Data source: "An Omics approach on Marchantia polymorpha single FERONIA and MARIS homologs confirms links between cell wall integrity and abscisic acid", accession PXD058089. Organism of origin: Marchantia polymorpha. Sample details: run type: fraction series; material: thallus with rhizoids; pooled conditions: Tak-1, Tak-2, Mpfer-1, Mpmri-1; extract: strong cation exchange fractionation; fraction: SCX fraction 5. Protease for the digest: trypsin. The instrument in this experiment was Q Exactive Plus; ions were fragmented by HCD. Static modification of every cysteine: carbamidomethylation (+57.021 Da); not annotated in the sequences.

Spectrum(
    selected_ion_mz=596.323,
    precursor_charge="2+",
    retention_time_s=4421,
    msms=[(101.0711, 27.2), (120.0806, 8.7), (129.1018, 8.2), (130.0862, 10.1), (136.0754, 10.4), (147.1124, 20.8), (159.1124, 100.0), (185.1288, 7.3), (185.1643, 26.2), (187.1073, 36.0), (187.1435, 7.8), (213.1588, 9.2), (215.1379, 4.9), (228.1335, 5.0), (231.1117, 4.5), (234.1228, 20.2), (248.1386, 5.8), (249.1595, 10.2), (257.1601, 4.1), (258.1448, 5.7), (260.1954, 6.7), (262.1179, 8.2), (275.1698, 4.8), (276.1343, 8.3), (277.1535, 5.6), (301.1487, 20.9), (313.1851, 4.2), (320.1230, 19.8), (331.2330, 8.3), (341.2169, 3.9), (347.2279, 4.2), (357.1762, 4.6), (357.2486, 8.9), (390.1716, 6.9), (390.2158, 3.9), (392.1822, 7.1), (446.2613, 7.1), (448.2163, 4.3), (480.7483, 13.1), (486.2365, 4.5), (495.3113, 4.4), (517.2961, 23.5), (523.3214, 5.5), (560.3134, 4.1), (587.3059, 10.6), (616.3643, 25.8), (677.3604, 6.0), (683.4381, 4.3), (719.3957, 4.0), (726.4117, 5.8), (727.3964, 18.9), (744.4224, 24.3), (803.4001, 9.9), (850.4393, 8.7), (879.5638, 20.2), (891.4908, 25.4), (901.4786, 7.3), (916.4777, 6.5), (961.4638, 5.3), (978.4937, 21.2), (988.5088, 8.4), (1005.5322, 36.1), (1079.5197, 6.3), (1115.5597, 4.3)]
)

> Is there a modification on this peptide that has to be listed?
The answer is no.

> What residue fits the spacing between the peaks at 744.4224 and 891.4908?
They sit 147.0684 apart, and that matches phenylalanine (F) (residue mass 147.0684).

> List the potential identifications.
SVNFQVADALK [firm]

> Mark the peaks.
- 159.1124: a2
- 1005.5322: y9
- 187.1073: b2
- 101.0711: imm(Q)
- 616.3643: y6
- 891.4908: y8
- 744.4224: y7
- 517.2961: y5
- 301.1487: b3
- 147.1124: y1
- 234.1228: internal NF-CO
- 727.3964: y7-NH3
- 130.0862: y1-NH3
- 120.0806: imm(F)
- 988.5088: y9-NH3
- 276.1343: internal FQ
- 331.2330: y3
- 262.1179: internal NF
- 129.1018: y1-H2O
- 446.2613: y4
- 260.1954: y2
- 726.4117: y7-H2O
- 248.1386: internal FQ-CO
- 228.1335: internal QV
- 357.1762: internal VADA
- 448.2163: b4
Further peaks fit a co-eluting peptide: LAQPVGGVIPIK [z=2] - b2 185.1288, b3 313.1851, y3 357.2486, y7 683.4381, y9 879.5638